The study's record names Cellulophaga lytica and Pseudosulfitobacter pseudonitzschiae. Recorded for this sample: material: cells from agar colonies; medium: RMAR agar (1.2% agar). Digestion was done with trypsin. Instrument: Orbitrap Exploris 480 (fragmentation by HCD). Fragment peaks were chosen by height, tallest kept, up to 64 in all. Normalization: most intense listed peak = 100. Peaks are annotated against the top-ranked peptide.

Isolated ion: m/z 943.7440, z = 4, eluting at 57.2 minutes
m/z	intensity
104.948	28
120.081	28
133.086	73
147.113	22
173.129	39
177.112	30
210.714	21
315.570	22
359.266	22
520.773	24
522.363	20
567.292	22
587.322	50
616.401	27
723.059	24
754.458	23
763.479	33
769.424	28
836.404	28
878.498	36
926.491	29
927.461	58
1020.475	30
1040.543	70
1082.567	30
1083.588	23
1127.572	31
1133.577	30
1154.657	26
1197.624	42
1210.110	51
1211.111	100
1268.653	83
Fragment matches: 147.113 y1 +K | 359.266 y3 +LV | 616.401 y6 +ASV | 763.479 y7 +F | 878.498 y8 +D | 1197.624 y11 +DGF | 1268.653 y12 +A | 1210.110 y23^2 | 1127.572 b10 | 769.424 b7-18 | 173.129 a2 | 587.322 internal PYVVQ | 120.081 imm(F)
Putative peptide: SIPYVVQPDQIIPGVANYYATTIADGFDFASVLVK
How sure: 0.90
Molecular formula: C177H267N39O52
Mass error: +0.6 ppm
From protein: 4Fe-4S ferredoxin iron-sulfur binding domain-containing protein (Celly_1857, F0RCI3)
Residues: 78-112
Protein's organism: Cellulophaga lytica
Observed mass: 3770.947 Da